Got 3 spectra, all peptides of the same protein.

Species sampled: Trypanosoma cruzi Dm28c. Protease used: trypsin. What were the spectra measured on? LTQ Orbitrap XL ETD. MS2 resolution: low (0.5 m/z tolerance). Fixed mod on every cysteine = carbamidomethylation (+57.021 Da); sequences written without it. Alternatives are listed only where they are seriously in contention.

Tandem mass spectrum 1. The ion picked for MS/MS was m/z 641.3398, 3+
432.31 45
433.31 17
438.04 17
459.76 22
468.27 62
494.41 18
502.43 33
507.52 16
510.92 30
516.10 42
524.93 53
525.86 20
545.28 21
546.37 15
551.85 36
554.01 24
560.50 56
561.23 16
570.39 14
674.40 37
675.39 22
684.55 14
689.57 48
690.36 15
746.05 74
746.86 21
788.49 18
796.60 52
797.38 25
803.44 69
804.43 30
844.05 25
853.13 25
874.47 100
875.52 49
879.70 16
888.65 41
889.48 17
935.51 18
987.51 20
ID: M(ox)REQLNFLAEELTIAK, very high, 99%
Peak labels: 432.31 -> y4, 433.31 -> y4 isotope, 438.04 -> y8++, 468.27 -> b7++, 494.41 -> y9++, 524.93 -> b8++, 545.28 -> y5, 560.50 -> b9++, 561.23 -> b4, 674.40 -> y6, 689.57 -> b11++, 746.05 -> b12++, 796.60 -> b13++, 803.44 -> y7, 804.43 -> y7 isotope, 844.05 -> b14-H2O++, 853.13 -> b14++, 874.47 -> y8, 875.52 -> y8 isotope, 888.65 -> b15++, 935.51 -> b7, 987.51 -> y9

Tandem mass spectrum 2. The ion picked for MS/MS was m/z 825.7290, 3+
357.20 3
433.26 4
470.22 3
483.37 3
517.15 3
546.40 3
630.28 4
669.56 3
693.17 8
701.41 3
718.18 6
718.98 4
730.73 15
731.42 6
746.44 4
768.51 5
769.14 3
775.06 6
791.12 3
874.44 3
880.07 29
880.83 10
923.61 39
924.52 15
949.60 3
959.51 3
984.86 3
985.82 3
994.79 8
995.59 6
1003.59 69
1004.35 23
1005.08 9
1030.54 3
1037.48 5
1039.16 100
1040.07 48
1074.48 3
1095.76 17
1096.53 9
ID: GDIIACSPLLSHHDEEAFPNPR, very high, 99%
Peak labels: 470.22 -> b5, 483.37 -> y4, 693.17 -> y18+++, 718.18 -> y12++, 730.73 -> y19+++, 775.06 -> y13++, 880.07 -> y15++, 923.61 -> y16++ or b17++, 959.51 -> y8, 1003.59 -> y17++, 1039.16 -> y18++, 1074.48 -> y9, 1095.76 -> y19++

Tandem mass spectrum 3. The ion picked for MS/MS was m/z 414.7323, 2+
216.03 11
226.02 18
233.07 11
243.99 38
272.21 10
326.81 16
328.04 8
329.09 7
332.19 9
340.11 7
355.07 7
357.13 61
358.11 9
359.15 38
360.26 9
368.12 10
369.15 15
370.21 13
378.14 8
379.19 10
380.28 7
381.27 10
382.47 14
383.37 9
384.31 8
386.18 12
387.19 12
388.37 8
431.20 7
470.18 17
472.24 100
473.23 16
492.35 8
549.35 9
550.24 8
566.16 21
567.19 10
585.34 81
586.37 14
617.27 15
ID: NEILSPR, very high, 98%
Peak labels: 216.03 -> a2, 226.02 -> b2-H2O, 243.99 -> b2, 272.21 -> y2, 340.11 -> b3-NH3, 357.13 -> b3, 358.11 -> b3 isotope, 359.15 -> y3, 360.26 -> y3 isotope, 470.18 -> b4, 472.24 -> y4, 473.23 -> y4 isotope, 585.34 -> y5, 586.37 -> y5 isotope

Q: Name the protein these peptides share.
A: Sterol 14-alpha demethylase (CYP51, Q7Z1V1).

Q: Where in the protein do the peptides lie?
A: NEILSPR (94-100), MREQLNFLAEELTIAK (123-138), GDIIACSPLLSHHDEEAFPNPR (377-398).

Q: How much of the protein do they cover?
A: 45/481 residues (9%).